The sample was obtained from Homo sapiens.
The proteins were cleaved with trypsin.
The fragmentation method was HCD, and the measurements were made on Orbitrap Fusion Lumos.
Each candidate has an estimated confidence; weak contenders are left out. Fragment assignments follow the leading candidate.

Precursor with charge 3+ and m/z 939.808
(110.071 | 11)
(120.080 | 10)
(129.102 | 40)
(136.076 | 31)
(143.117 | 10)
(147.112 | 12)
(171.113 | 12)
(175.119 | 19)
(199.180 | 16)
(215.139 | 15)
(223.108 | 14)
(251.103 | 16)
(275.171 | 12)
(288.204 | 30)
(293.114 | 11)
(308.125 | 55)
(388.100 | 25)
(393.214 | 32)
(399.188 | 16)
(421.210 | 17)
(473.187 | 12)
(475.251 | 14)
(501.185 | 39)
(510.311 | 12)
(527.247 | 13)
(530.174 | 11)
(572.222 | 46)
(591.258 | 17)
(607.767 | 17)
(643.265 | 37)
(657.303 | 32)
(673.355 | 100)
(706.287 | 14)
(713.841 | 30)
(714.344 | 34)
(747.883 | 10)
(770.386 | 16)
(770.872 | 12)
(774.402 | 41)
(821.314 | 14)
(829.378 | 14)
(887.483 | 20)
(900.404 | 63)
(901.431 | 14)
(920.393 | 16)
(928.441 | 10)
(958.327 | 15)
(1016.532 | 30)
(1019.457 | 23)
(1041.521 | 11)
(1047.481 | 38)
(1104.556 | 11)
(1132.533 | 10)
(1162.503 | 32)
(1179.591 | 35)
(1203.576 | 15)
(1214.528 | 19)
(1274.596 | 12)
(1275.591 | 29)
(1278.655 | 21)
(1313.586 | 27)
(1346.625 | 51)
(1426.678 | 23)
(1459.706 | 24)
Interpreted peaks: 147.112: y1 +K, 275.171: y2 +Q, 475.251: y4 +AE, 673.355: y6 +PT, 774.402: y7 +T, 887.483: y8 +L, 1016.532: y9 +E, 1179.591: y10 +Y, 1278.655: y11 +V, 129.102: b2++ +KK, 1214.528: b11, 607.767: b11++, 1313.586: b12 +V, 657.303: b12++, 1426.678: b13 +L, 713.841: b13++, 770.386: b14++ +I, 901.431: b16++ +VY, 399.188: PTAE internal, 527.247: PTAEQ internal, 530.174: PSDDD internal, 136.076: imm. Y, 714.344: b13++ 13C
Top candidate: KKPEDSPSDDDVLIVYELTPTAEQK (99%)
Mods: none; Chemical formula: C123H197N29O46; Calculated mass: 2816.3967 Da; Bonds covered: 13 of 24; Organism: Homo sapiens; Neutral mass: 2816.402 Da